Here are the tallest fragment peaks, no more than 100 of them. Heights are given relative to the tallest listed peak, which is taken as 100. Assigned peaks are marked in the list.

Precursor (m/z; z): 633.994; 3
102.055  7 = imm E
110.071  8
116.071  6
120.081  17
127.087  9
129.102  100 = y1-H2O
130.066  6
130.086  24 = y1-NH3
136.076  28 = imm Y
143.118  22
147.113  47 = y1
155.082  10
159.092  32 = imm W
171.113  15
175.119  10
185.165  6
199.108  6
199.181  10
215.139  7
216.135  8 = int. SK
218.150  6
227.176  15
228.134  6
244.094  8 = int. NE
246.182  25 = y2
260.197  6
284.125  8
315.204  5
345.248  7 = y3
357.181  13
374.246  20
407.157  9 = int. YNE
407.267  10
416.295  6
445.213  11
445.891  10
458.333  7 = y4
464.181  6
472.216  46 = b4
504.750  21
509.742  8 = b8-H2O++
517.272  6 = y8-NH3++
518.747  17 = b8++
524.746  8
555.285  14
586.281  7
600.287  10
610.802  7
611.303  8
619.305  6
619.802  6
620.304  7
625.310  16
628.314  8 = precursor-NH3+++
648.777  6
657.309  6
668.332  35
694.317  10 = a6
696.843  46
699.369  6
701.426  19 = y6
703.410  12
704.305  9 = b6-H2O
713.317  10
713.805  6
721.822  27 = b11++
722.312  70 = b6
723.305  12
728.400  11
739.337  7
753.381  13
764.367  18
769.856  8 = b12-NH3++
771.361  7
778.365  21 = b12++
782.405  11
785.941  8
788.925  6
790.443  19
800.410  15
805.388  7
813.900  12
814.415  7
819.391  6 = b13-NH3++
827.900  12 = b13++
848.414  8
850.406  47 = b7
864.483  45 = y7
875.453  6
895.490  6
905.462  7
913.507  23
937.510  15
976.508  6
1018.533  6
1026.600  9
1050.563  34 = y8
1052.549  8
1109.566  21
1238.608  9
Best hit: RAEDYSKWYNELVVK [99%]
Modifications: none | Elemental formula: C87H130N22O26 | Share of listed intensity explained: 48% | Cleavages seen: 9 of 14 | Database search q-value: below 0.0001 | Source protein: Proline--tRNA ligase (proS, F0RGD6) | Protein positions: 8-22 | Species: Cellulophaga lytica

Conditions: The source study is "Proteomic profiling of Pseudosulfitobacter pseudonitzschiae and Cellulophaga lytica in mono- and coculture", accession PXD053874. Organisms in this study: Cellulophaga lytica and Pseudosulfitobacter pseudonitzschiae. Recorded for this sample: material: cells from agar colonies; medium: RMAR agar (1.2% agar). Digested with trypsin. Note that the data were acquired on Orbitrap Exploris 480 with HCD fragmentation.